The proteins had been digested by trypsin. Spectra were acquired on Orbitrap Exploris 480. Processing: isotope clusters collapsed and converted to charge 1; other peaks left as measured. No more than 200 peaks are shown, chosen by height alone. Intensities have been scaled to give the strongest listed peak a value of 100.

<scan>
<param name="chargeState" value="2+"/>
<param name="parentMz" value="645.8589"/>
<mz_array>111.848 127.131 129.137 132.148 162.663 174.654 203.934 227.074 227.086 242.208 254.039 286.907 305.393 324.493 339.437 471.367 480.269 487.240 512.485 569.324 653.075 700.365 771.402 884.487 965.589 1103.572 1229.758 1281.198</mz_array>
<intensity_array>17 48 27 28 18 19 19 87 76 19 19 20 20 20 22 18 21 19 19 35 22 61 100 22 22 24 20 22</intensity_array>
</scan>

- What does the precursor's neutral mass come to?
  The m/z less the proton mass (1.00728), all multiplied by 2, is 1289.703 Da.

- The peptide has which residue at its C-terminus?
  Phenylalanine (F)

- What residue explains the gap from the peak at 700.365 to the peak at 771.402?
  The step is 71.037; alanine (A) has residue mass 71.037 and matches it.

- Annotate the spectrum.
  127.13 = reporter ion; 129.14 = reporter ion; 132.15 = reporter ion; 569.32 = b2; 700.37 = b3; 771.40 = b4; 884.49 = b5

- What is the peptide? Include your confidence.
  1) (+304.21)-YTMALQIF, probability 95%

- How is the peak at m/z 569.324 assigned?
  m/z 569.324 is assigned as b2, that is, the first 2 residues (YT), charge 1+.